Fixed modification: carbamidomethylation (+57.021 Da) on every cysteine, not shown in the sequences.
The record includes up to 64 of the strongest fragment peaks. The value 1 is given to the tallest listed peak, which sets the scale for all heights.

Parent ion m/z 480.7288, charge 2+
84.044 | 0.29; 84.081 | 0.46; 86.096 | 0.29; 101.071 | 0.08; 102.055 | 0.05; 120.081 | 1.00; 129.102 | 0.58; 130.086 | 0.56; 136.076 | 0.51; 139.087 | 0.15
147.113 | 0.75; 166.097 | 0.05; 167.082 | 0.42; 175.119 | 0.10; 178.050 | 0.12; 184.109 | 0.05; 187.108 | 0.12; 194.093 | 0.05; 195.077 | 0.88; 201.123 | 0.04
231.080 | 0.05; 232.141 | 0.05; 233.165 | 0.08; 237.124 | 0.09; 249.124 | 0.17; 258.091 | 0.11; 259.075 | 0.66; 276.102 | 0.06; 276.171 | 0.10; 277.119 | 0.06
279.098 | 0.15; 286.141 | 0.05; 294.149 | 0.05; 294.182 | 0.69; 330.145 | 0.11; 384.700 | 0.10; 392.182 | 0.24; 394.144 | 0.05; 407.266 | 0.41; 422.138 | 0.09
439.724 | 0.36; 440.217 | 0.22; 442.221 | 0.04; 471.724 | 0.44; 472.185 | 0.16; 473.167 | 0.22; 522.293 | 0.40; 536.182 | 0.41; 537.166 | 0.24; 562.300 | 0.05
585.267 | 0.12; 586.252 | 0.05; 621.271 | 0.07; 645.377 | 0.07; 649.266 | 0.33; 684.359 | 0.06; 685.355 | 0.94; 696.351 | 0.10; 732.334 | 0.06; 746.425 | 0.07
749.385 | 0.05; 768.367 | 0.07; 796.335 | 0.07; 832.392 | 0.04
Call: QM(ox)YDLFK
Estimated confidence: confident, 99%
Cleavages seen: 6 of 6 | Order taken from the database: none
Assigned peaks:
y1	147.113
y2	294.182
y3	407.266
y4	522.293
y5	685.355
y6	832.392
b2	276.102
y1-H2O	129.102
y1-NH3	130.086
y2-H2O	276.171
b2-H2O	258.091
b2-NH3	259.075
b3-NH3	422.138
b4-H2O	536.182
b4-NH3	537.166
b5-H2O	649.266
b6-H2O	796.335
a1	101.071
precursor-H2O^2	471.724
internal YD	279.098
internal YDL	392.182
imm(Q-NH3)	84.044
imm(K-NH3)	84.081
imm(L/I)	86.096
imm(F)	120.081
imm(Y)	136.076

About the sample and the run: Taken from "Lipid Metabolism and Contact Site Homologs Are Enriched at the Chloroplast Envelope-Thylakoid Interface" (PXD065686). The sample was prepared from Lathyrus oleraceus. Conditions of this sample: material: chloroplast membrane fraction; extract: sucrose gradient membrane fraction, in-gel tryptic digest. The digestion used trypsin. Acquired on Orbitrap Eclipse.